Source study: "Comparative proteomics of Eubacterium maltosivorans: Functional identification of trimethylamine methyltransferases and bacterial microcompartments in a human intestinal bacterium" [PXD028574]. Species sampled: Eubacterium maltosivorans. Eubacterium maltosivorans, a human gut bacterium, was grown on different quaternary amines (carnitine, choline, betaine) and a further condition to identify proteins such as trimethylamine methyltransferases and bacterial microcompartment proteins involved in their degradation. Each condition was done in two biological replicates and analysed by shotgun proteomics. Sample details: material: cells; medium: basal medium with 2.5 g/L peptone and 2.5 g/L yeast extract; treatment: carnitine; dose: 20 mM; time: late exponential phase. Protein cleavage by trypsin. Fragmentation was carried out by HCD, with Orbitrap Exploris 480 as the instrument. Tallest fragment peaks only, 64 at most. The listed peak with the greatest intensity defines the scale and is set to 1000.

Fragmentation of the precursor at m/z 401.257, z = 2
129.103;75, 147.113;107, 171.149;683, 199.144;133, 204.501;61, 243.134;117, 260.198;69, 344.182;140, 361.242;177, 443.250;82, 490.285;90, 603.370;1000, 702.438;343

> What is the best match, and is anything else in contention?
VVLETIK
Probability: 99%
Also possible: -

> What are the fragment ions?
ion	m/z
y1	147.11
y2	260.20
y3	361.24
y4	490.29
y5	603.37
y6	702.44
b2	199.14
y1-H2O	129.10
a2	171.15
int. LE	243.13
int. LET	344.18
int. VLET	443.25

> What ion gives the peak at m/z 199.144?
m/z 199.144 represents b2, namely the first 2 residues (VV), charge 1+.